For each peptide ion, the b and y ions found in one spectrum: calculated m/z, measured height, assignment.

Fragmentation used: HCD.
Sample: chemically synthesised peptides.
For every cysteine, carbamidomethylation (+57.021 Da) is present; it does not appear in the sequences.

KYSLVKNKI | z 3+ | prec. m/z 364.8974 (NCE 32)
132.102	38	y1+
251.671	6	y4++
260.197	45	y2+
292.166	25	b2+
301.205	10	y5++
357.747	10	y6++
360.226	3	b6++
374.240	68	y3+
379.198	26	b3+
401.263	24	y7++
417.248	11	b7++
482.795	19	y8++
492.282	27	b4+
502.335	100	y4+
591.350	13	b5+
601.403	57	y5+
714.487	20	y6+
719.445	5	b6+
801.519	29	y7+
833.488	8	b7+

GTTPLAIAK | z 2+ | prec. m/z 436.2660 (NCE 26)
147.113	30	y1+
159.076	12	b2+
218.150	8	y2+
260.124	1	b3+
306.708	44	y6++
331.234	5	y3+
357.231	18	y7++
402.271	13	y4+
515.355	15	y5+
612.408	100	y6+
713.456	25	y7+

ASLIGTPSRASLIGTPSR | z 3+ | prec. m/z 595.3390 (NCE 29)
159.076	3	b2+
272.160	9	b3+
359.204	2	y3+
372.224	1	y7++
385.245	3	b4+
442.253	1	b9++
460.251	1	y4+
517.273	9	y5+
521.288	1	b11++
572.825	1	y11++
621.352	20	y12++
630.357	3	y6+
671.875	10	y13++
700.386	100	y14++
743.441	1	y7+
756.928	40	y15++
813.470	5	y16++
856.986	1	y17++
883.500	1	b9+
901.510	1	y9+
1041.569	1	b11+
1154.653	1	b12+

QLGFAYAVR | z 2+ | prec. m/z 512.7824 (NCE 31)
175.119	15	y1+
242.150	9	b2+
254.648	1	y4++
274.187	5	y2+
299.171	3	b3+
345.224	19	y3+
363.700	1	y6++
446.240	1	b4+
508.288	47	y4+
579.325	69	y5+
726.393	13	y6+
783.415	100	y7+
896.499	9	y8+

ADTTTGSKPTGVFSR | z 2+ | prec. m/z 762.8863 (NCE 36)
175.119	8	y1+
187.071	11	b2+
262.151	3	y2+
288.119	9	b3+
382.208	2	y7++
409.219	6	y3+
446.256	2	y8++
508.288	1	y4+
518.283	2	y10++
565.309	6	y5+
568.807	7	y11++
619.330	2	y12++
666.357	5	y6+
669.854	4	y13++
727.368	2	y14++
762.363	5	b8+
763.410	100	y7+
891.505	13	y8+
978.537	12	y9+
1035.558	32	y10+
1136.606	21	y11+
1237.654	7	y12+

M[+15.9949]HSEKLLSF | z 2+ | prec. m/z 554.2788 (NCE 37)
166.086	95	y1+
253.118	100	y2+
285.102	69	b2+
315.139	2	b5++
366.202	3	y3+
368.716	2	y6++
371.681	14	b6++
372.134	17	b3+
428.223	6	b7++
479.286	1	y4+
480.761	17	y8++
501.176	22	b4+
607.381	5	y5+
629.271	22	b5+
736.424	3	y6+
742.355	18	b6+
823.456	9	y7+
855.439	5	b7+
942.471	1	b8+
960.515	3	y8+

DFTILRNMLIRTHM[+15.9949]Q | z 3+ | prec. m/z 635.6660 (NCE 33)
147.076	53	y1+
263.103	29	b2+
294.112	32	y2+
364.150	16	b3+
401.205	2	y6++
430.735	4	b7++
431.171	3	y3+
496.255	3	b8++
532.218	3	y4+
590.318	2	b5+
609.339	4	b10++
658.340	6	y10++
687.390	10	b11++
688.320	5	y5+
714.882	20	y11++
737.914	8	b12++
746.420	5	b6+
771.424	32	y12++
801.404	12	y6+
806.443	100	b13++
821.948	70	y13++
860.462	11	b7+
879.961	16	b14++
914.488	6	y7+
991.503	10	b8+
1104.587	3	b9+

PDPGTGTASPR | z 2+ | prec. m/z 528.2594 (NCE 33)
213.087	26	b2+
422.220	100	y9++
430.241	5	y4+
479.733	6	y10++
531.289	8	y5+
588.310	16	y6+
689.358	10	y7+
746.379	19	y8+
843.432	64	y9+
958.459	8	y10+

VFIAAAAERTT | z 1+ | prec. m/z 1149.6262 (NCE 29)
247.144	21	b2+
360.228	17	b3+
377.214	100	y3+
431.265	18	b4+
502.302	43	b5+
506.257	9	y4+
573.340	63	b6+
577.294	16	y5+
644.377	35	b7+
648.331	15	y6+
719.368	14	y7+
773.419	24	b8+
790.405	10	y8+
929.520	88	b9+
1030.568	66	b10+

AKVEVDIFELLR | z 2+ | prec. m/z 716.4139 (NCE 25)
175.119	11	y1+
200.139	96	b2+
288.203	7	y2+
299.208	39	b3+
401.287	10	y3+
428.250	26	b4+
527.319	30	b5+
530.330	11	y4+
572.816	1	b10++
616.848	4	y10++
642.346	15	b6+
677.398	30	y5+
680.895	29	y11++
755.430	13	b7+
790.482	24	y6+
902.498	5	b8+
905.509	63	y7+
1004.578	42	y8+
1031.541	4	b9+
1133.620	71	y9+
1144.625	4	b10+
1232.688	100	y10+
1257.709	4	b11+

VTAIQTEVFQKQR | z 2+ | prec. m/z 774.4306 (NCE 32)
175.119	34	y1+
272.160	34	b3+
303.178	49	y2+
431.272	21	y3+
518.283	17	y8++
559.331	16	y4+
582.312	25	y9++
638.854	23	y10++
674.373	38	y11++
706.399	42	y5+
805.468	35	y6+
934.510	34	y7+
1035.558	100	y8+
1163.617	72	y9+